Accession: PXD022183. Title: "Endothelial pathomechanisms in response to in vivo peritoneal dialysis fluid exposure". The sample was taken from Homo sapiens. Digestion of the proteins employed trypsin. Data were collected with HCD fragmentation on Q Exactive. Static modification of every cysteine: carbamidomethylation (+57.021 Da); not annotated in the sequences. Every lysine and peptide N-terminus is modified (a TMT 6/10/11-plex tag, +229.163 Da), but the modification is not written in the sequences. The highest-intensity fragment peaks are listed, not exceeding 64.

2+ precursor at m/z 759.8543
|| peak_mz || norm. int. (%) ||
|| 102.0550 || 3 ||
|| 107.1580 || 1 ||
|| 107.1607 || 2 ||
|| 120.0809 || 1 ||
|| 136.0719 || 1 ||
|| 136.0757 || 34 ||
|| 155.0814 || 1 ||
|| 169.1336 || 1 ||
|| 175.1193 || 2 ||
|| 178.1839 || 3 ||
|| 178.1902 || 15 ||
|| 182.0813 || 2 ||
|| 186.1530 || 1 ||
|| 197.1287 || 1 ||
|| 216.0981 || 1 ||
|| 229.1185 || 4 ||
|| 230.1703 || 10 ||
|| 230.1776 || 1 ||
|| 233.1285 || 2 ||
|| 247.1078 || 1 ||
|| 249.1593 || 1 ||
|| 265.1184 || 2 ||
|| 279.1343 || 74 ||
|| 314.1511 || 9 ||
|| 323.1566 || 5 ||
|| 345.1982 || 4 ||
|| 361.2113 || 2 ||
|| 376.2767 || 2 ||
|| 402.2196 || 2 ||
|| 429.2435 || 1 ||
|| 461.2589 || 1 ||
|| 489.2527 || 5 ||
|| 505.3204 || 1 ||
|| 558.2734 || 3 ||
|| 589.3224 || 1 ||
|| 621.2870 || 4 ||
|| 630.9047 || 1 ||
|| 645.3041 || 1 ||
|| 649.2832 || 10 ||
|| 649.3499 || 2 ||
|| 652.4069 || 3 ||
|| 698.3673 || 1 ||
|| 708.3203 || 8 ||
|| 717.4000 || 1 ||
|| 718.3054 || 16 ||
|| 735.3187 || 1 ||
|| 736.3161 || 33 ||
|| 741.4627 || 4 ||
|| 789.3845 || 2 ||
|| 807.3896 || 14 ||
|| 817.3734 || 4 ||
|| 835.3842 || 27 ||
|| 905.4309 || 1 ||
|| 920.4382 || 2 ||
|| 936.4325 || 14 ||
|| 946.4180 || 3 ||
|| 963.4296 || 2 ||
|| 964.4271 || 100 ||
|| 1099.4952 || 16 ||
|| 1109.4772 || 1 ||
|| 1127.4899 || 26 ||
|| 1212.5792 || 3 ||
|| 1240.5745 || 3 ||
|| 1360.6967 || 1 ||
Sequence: DGSCSVEYIPY
Reliability: 99%
Modifications: only the fixed ones
Error: +1.9 ppm
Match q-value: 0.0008
Species: Homo sapiens
Measured neutral mass: 1517.694 Da
Order not shown by the fragments: none
Matched peaks: {"Imm-E": 102.0550, "Imm-Y": 136.0757, "y1": 182.0813, "VE internal": 229.1185, "intact tag": 230.1703, "y2": 279.1343, "b1": 345.1982, "b2": 402.2196, "a3": 461.2589, "b3": 489.2527, "a4": 621.2870, "b4": 649.2832, "a5": 708.3203, "b5-H2O": 718.3054, "b5": 736.3161, "a6": 807.3896, "b6-H2O": 817.3734, "b6": 835.3842, "a7": 936.4325, "b7-H2O": 946.4180, "b7": 964.4271, "a8": 1099.4952, "b8-H2O": 1109.4772, "b8": 1127.4899, "a9": 1212.5792, "b9": 1240.5745}